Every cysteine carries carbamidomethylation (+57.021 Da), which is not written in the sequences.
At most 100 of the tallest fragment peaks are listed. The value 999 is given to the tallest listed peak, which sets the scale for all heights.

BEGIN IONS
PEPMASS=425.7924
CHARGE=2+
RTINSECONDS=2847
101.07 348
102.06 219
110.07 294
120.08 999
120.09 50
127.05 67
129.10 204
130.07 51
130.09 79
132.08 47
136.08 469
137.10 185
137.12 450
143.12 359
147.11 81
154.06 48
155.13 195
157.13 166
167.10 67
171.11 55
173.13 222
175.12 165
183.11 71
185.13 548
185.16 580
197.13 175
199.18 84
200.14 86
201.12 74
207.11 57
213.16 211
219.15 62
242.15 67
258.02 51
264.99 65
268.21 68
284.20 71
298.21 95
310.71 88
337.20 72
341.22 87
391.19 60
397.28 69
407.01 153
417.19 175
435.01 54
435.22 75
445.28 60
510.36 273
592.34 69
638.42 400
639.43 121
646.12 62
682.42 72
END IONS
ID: LVQLLVR(+10)
Estimated probability: 99%
Also possible: none found
Modifications: a heavy SILAC label on R7; Molecular formula: C33[13C]6H73N7[15N]4O9; Monoisotopic mass: 849.5675 Da; Mass error: +3.2 ppm; Matched intensity: 29%; Bond coverage: 5 of 6; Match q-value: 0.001; Neutral mass: 849.570 Da; Order taken from the database: L1-V2
Assignments: 185.13 (y1) | 284.20 (y2) | 397.28 (y3) | 510.36 (y4) | 638.42 (y5) | 213.16 (b2) | 341.22 (b3) | 185.16 (a2) | 101.07 (Q immonium)

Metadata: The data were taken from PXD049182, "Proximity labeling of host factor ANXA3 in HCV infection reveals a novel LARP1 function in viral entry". Sample conditions: organism: Homo sapiens; hepatitis C virus; strain: Huh7.5; material: cell lysate streptavidin pull-down; extract: biotinylated proteins, streptavidin enrichment, in-gel trypsin digest. Digestion enzyme: trypsin. Which instrument and fragmentation? Q Exactive and HCD.